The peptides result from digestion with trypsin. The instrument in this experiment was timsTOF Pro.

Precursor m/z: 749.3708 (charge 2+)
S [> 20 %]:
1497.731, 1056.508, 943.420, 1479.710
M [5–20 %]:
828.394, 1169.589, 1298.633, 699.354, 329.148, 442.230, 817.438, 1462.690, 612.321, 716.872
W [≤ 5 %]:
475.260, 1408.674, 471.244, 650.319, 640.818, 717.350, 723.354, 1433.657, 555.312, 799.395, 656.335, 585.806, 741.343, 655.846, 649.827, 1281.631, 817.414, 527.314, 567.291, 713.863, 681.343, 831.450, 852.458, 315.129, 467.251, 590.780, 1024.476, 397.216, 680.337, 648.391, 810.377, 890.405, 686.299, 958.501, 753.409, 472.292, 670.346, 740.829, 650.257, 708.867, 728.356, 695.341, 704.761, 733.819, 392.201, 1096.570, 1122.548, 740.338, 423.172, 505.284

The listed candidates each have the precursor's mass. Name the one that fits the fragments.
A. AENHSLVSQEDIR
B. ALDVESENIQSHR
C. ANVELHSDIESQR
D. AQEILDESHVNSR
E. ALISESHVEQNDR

Best fit: D

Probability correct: 99%
Marked peaks:
* 329.148 = b3
* 442.230 = b4
* 471.244 = EILD internal
* 475.260 = y4
* 555.312 = b5
* 612.321 = y5
* 640.818 = y11-H2O^2
* 649.827 = y11^2
* 670.346 = b6
* 681.343 = y6-H2O
* 699.354 = y6
* 713.863 = y12^2
* 799.395 = b7
* 810.377 = y7-H2O
* 828.394 = y7
* 943.420 = y8
* 1056.508 = y9
* 1122.548 = b10
* 1169.589 = y10
* 1281.631 = y11-NH3
* 1298.633 = y11
* 1408.674 = y12-H2O
* 1497.731 = precursor